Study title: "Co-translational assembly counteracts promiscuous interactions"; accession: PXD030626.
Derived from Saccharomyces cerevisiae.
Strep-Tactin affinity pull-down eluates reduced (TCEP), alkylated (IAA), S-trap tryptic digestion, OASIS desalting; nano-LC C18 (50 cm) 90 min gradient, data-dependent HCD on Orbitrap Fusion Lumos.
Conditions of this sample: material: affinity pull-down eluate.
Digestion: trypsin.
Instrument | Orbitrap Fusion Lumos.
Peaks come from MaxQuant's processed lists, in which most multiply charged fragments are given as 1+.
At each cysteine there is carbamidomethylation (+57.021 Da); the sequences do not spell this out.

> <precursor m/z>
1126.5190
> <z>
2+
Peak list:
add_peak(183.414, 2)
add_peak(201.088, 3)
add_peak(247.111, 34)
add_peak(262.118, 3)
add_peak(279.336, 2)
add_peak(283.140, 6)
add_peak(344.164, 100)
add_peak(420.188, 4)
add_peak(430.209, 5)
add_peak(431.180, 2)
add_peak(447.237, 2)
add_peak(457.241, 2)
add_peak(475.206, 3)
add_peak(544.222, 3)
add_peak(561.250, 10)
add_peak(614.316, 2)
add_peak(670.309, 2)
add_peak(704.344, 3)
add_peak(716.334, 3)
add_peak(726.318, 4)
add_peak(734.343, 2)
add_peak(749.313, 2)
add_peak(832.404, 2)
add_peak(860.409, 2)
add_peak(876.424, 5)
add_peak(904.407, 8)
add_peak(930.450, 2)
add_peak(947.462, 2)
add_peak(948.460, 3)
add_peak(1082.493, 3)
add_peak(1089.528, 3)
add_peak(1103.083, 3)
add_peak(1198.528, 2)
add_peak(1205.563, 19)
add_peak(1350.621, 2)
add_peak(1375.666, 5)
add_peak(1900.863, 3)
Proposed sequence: YQQATAAAAAAAAGMPGQFMPPM [very likely]
Formula: C98H150N26O29S3 | Monoisotopic mass: 2251.0224 Da | Mass error: +0.5 ppm | Intensity explained: 70% | Bonds covered: 9 of 22 | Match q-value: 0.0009 | Taxon: Saccharomyces cerevisiae | Residues the ladder does not order: Y1-Q3, A4-A7, A13-M15, P16-F19, P22-M23
Fragment assignments: 247.111 -> y2+; 344.164 -> y3+; 475.206 -> y4+; 904.407 -> y8+; 420.188 -> b3+; 734.343 -> b7+; 876.424 -> b9+; 947.462 -> b10+; 1089.528 -> b12+; 716.334 -> b7-H2O+; 283.140 -> internal-PGQ; 430.209 -> internal-PGQF; 561.250 -> internal-PGQFM